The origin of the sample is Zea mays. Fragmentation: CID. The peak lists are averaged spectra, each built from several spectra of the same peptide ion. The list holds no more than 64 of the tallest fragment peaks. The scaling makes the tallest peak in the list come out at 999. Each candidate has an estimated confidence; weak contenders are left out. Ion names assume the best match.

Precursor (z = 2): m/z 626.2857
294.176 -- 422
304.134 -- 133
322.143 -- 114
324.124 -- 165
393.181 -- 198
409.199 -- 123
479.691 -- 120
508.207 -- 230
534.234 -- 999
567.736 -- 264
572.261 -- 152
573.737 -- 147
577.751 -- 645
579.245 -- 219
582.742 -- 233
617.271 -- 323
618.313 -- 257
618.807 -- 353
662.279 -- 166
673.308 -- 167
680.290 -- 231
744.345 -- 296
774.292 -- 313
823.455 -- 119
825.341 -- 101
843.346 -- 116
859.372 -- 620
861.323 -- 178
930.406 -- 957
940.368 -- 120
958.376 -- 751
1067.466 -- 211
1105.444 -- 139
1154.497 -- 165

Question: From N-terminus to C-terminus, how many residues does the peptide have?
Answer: Number of residues: 11.

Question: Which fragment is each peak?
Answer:
294.18 → y2
409.20 → y3
572.26 → y4
673.31 → y5
744.35 → y6
859.37 → y7
930.41 → y8
1067.47 → y9
534.23 → y9++
1154.50 → y10
577.75 → y10++
322.14 → b3
393.18 → b4
508.21 → b5
579.25 → b6
680.29 → b7
843.35 → b8
958.38 → b9
479.69 → b9++
1105.44 → b10
304.13 → b3-H2O
662.28 → b7-H2O
825.34 → b8-H2O
940.37 → b9-H2O
617.27 → precursor-H2O++
324.12 → internal HAD

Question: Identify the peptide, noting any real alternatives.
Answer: PSHADATYDFK
Confidence: 99%